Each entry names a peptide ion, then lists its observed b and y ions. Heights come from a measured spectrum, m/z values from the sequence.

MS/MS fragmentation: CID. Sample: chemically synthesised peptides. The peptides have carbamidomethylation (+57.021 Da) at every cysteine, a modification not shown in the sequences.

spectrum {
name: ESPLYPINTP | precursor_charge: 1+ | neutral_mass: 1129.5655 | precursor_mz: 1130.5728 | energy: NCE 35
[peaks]
427.22 ... 2% (b_4); 444.25 ... 2% (y_4); 541.30 ... 88% (y_5); 590.28 ... 7% (b_5); 704.36 ... 12% (y_6); 800.42 ... 10% (b_7); 914.50 ... 80% (y_8); 1015.51 ... 100% (b_9)
}

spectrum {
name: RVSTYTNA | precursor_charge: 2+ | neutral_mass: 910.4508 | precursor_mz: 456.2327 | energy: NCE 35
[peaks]
204.10 ... 33% (y_2); 256.18 ... 7% (b_2); 304.16 ... 1% (b_5^2); 305.15 ... 29% (y_3); 343.21 ... 5% (b_3); 354.69 ... 41% (b_6^2); 411.71 ... 100% (b_7^2); 444.26 ... 18% (b_4)
468.21 ... 8% (y_4); 569.26 ... 4% (y_5); 607.32 ... 92% (b_5); 656.29 ... 4% (y_6); 708.37 ... 81% (b_6); 822.41 ... 20% (b_7)
}

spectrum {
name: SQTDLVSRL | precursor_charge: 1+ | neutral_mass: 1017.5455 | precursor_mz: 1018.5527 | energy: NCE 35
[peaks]
375.24 ... 2% (y_3); 432.17 ... 3% (b_4); 474.30 ... 29% (y_4); 545.26 ... 6% (b_5); 587.39 ... 100% (y_5); 644.33 ... 6% (b_6); 702.41 ... 6% (y_6); 731.36 ... 1% (b_7)
803.46 ... 3% (y_7); 887.46 ... 34% (b_8); 931.52 ... 1% (y_8)
}

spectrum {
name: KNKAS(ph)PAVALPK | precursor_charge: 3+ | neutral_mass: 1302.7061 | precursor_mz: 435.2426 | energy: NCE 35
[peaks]
147.11 ... 9% (y_1); 186.12 ... 4% (b_3^2); 214.65 ... 1% (y_4^2); 221.64 ... 1% (b_4^2); 243.15 ... 5% (b_2); 244.17 ... 24% (y_2); 305.14 ... 6% (b_5^2); 348.23 ... 100% (y_7^2)
353.67 ... 11% (b_6^2); 357.25 ... 10% (y_3); 371.24 ... 7% (b_3); 389.19 ... 4% (b_7^2); 428.29 ... 26% (y_4); 438.72 ... 2% (b_8^2); 442.28 ... 4% (b_4); 467.24 ... 4% (y_9^2)
474.24 ... 7% (b_9^2); 527.36 ... 36% (y_5); 530.78 ... 4% (b_10^2); 531.29 ... 23% (y_10^2); 579.31 ... 10% (b_11^2); 588.31 ... 22% (y_11^2); 598.39 ... 9% (y_6); 609.28 ... 9% (b_5)
695.45 ... 18% (y_7); 706.33 ... 1% (b_6)
}

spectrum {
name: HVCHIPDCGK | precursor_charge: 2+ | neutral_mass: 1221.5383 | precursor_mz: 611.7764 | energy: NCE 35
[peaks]
204.13 ... 1% (y_2); 237.13 ... 18% (b_2); 288.63 ... 16% (y_5^2); 364.16 ... 41% (y_3); 397.17 ... 5% (b_3); 430.20 ... 2% (b_7^2); 479.19 ... 4% (y_4); 493.71 ... 5% (y_8^2)
510.21 ... 6% (b_8^2); 534.22 ... 12% (b_4); 538.72 ... 10% (b_9^2); 543.25 ... 22% (y_9^2); 576.24 ... 100% (y_5); 647.31 ... 80% (b_5); 689.33 ... 11% (y_6); 744.36 ... 2% (b_6)
826.39 ... 17% (y_7); 859.39 ... 35% (b_7); 986.42 ... 57% (y_8); 1019.42 ... 3% (b_8); 1076.44 ... 5% (b_9); 1085.49 ... 8% (y_9)
}

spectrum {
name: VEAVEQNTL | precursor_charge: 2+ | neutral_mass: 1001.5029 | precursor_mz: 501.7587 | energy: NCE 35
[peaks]
229.12 ... 18% (b_2); 233.15 ... 10% (y_2); 300.16 ... 23% (b_3); 347.19 ... 40% (y_3); 399.22 ... 80% (b_4); 475.25 ... 50% (y_4); 528.27 ... 47% (b_5); 604.29 ... 100% (y_5)
656.33 ... 66% (b_6); 703.36 ... 11% (y_6); 770.37 ... 15% (b_7); 774.40 ... 4% (y_7); 871.42 ... 54% (b_8)
}

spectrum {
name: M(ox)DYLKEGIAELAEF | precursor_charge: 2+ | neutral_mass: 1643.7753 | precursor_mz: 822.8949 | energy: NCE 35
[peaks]
263.07 ... 2% (b_2); 295.13 ... 4% (y_2); 366.17 ... 4% (y_3); 426.13 ... 3% (b_3); 479.25 ... 5% (y_4); 483.73 ... 4% (b_8^2); 519.25 ... 1% (b_9^2); 539.22 ... 5% (b_4)
583.77 ... 11% (b_10^2); 608.29 ... 12% (y_5); 610.33 ... 2% (y_11^2); 640.32 ... 13% (b_11^2); 667.31 ... 10% (b_5); 675.83 ... 14% (b_12^2); 679.33 ... 13% (y_6); 691.86 ... 2% (y_12^2)
740.36 ... 100% (b_13^2); 749.38 ... 15% (y_13^2); 792.41 ... 23% (y_7); 796.35 ... 19% (b_6); 849.44 ... 12% (y_8); 966.46 ... 19% (b_8); 978.48 ... 5% (y_9); 1037.50 ... 10% (b_9)
1106.57 ... 3% (y_10); 1166.54 ... 13% (b_10); 1219.66 ... 2% (y_11); 1279.62 ... 15% (b_11); 1350.66 ... 21% (b_12); 1479.70 ... 2% (b_13)
}

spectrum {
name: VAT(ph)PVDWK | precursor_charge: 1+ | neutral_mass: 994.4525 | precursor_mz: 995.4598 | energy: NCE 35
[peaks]
333.19 ... 10% (y_2); 352.13 ... 1% (b_3); 448.22 ... 11% (y_3); 547.29 ... 1% (y_4); 548.25 ... 1% (b_5); 644.34 ... 100% (y_5); 663.27 ... 27% (b_6); 825.35 ... 2% (y_6)
896.39 ... 1% (y_7)
}